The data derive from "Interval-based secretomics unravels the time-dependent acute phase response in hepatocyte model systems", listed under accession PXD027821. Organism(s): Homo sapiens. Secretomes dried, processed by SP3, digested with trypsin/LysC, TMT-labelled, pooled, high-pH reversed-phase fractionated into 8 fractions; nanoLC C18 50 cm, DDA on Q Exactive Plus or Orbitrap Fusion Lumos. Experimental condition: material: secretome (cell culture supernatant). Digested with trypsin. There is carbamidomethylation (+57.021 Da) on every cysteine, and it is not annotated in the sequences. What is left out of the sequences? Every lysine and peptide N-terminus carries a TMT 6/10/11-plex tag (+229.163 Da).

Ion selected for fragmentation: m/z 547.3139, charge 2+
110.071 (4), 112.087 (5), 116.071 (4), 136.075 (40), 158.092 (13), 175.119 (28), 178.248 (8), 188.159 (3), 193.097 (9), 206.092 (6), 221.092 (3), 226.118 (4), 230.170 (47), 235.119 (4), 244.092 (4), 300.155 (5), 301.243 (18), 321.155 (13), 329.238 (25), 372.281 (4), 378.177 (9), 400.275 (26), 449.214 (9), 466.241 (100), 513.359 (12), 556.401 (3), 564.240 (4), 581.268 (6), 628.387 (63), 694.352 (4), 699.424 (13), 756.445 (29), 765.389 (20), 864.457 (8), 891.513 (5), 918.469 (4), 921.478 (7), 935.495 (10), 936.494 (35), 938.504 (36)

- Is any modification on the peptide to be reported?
  No, none to report.

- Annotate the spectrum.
  112.087,imm(R-NH3)
136.075,imm(Y)
158.092,y1-NH3
175.119,y1
193.097,internal GY-CO
221.092,internal GY
230.170,whole tag
244.092,internal DAG
300.155,internal AID
301.243,a1
321.155,y2-NH3
329.238,b1
372.281,a2
378.177,y3-NH3
400.275,b2
449.214,y4-NH3
466.241,y4
513.359,b3
564.240,y5-NH3
581.268,y5
628.387,b4
694.352,y6
699.424,b5
756.445,b6
765.389,y7

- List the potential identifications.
  - VAIDAGYR (99%)

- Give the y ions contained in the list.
  y1, y4, y5, y6 and y7.

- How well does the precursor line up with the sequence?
  A theoretical m/z of 547.3138 puts the error at +0.2 ppm.

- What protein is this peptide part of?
  Aldo-keto reductase family 1 member B10 (AKR1B10, O60218), residues 34 to 41.